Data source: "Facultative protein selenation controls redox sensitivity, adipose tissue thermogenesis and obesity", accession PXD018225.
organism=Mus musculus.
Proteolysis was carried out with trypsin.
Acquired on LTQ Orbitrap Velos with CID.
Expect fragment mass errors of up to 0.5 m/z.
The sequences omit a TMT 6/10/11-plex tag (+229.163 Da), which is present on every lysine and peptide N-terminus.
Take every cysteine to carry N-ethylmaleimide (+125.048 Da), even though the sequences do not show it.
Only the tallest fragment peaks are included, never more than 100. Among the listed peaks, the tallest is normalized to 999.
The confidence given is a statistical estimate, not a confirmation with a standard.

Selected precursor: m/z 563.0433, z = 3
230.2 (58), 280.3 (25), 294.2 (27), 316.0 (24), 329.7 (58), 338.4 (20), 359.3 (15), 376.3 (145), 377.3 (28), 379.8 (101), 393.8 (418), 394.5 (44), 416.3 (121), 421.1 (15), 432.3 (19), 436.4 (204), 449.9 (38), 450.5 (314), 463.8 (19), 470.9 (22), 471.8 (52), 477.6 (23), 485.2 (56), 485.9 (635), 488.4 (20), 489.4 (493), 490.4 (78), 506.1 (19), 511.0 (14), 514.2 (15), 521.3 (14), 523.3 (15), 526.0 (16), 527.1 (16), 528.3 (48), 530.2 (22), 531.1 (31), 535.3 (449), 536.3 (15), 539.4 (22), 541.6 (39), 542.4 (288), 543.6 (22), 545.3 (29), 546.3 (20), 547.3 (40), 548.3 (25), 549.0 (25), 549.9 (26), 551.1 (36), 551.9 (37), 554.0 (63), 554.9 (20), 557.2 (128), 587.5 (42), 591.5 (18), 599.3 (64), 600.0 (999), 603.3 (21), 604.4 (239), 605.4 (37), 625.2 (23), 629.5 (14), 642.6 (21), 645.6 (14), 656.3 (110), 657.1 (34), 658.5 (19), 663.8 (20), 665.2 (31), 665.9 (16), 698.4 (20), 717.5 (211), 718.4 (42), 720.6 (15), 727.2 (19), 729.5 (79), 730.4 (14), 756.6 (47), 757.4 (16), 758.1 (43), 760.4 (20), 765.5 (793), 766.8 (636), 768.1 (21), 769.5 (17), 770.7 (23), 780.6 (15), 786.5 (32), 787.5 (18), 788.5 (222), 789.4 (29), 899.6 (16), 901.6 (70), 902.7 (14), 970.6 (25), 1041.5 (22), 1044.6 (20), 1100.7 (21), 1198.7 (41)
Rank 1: KAQIALDIK, 0.99
PTMs: only the fixed ones
Formula: C69[13C]12H142N15[15N]3O19
Calculated mass: 1686.1012 Da
Backbone bonds with an ion: 8 of 8
Protein match: Exosome RNA helicase MTR4 (Mtrex, Q9CZU3)
Location: 823-831
Taxon: Mus musculus
Observed mass: 1686.108 Da
Stretches of unproven order: none
Labelled peaks: 376.3 (y1+), 489.4 (y2+), 604.4 (y3+), 717.5 (y4+), 788.5 (y5+), 901.6 (y6+), 1100.7 (y8+), 587.5 (b1+), 329.7 (b2++), 786.5 (b3+), 393.8 (b3++), 899.6 (b4+), 450.5 (b4++), 970.6 (b5+), 485.9 (b5++), 542.4 (b6++), 1198.7 (b7+), 600.0 (b7++), 656.3 (b8++), 557.2 (p-H2O+++), 377.3 (y1+ 13C), 490.4 (y2+ 13C), 605.4 (y3+ 13C), 718.4 (y4+ 13C), 787.5 (b3+ 13C), 789.4 (y5+ 13C), 902.7 (y6+ 13C)